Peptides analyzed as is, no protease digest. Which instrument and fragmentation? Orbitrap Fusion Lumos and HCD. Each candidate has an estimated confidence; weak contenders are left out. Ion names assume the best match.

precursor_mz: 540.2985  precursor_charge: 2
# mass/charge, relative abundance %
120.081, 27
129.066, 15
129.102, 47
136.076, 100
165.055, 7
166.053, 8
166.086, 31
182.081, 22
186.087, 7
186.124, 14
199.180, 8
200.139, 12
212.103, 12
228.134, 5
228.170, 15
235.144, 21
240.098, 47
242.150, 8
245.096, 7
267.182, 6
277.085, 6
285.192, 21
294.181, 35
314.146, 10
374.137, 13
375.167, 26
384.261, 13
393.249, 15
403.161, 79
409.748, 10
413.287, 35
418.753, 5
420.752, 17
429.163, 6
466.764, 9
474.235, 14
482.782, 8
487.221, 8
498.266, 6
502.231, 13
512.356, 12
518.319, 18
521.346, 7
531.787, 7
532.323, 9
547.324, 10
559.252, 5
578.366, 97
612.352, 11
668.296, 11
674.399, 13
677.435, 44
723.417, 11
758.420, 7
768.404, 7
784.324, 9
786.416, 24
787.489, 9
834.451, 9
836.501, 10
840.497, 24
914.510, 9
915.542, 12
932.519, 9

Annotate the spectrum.
Imm-Y at 136.08 | y5 at 578.37 | b3 at 403.16 | b2 at 240.10 | y6 at 677.44 | int GKVK at 413.29 | y2 at 294.18 | y1 at 166.09 | Imm-F at 120.08 | a3 at 375.17 | y7 at 840.50 | b7 at 786.42 | int VGK at 285.19 | y7++ at 420.75 | int KV at 228.17 | y3 at 393.25 | a4 at 474.24 | int GK at 186.12 | b4 at 502.23 | int VGKV at 384.26 | a2 at 212.10 | b8 at 914.51 | y4 at 521.35 | parent-NH3++ at 531.79 | a7 at 758.42 | b7-H2O at 768.40 | b5 at 559.25

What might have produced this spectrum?
- [-17.0265]-QQYVGKVKF | confident